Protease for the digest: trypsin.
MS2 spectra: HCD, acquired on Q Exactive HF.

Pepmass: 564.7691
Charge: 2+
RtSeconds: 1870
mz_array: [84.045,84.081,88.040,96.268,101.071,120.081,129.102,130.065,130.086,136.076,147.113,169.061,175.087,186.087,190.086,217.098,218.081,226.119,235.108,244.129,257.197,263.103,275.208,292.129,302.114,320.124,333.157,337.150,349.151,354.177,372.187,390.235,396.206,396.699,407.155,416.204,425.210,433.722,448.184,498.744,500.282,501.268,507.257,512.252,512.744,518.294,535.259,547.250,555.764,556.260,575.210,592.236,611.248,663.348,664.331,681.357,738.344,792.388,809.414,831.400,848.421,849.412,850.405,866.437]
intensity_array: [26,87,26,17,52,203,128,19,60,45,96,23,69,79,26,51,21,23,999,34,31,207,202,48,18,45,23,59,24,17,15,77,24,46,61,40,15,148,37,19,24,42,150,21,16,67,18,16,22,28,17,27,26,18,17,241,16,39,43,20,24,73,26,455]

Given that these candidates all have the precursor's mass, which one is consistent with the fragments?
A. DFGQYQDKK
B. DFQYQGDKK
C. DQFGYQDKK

A (DFGQYQDKK). Number of matched b and y ions: 13 for A, 7 for B and 8 for C.

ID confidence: 99%
Fragment assignments: 147.113 (y1), 275.208 (y2), 390.235 (y3), 518.294 (y4), 681.357 (y5), 809.414 (y6), 866.437 (y7), 433.722 (y7++), 507.257 (y8++), 263.103 (b2), 320.124 (b3), 448.184 (b4), 611.248 (b5), 129.102 (y1-H2O), 130.086 (y1-NH3), 257.197 (y2-H2O), 500.282 (y4-H2O), 501.268 (y4-NH3), 663.348 (y5-H2O), 664.331 (y5-NH3), 792.388 (y6-NH3), 396.206 (y6-H2O++), 396.699 (y6-NH3++), 848.421 (y7-H2O), 849.412 (y7-NH3), 425.210 (y7-NH3++), 498.744 (y8-NH3++), 302.114 (b3-H2O), 88.040 (a1), 235.108 (a2), 292.129 (a3), 555.764 (precursor-H2O++), 556.260 (precursor-NH3++), 186.087 (internal GQ), 244.129 (internal DK), 333.157 (internal FGQ), 349.151 (internal GQY), 372.187 (internal QDK), 407.155 (internal YQD), 84.045 (Imm-Q-NH3), 84.081 (Imm-K-NH3), 101.071 (Imm-Q), 120.081 (Imm-F), 136.076 (Imm-Y)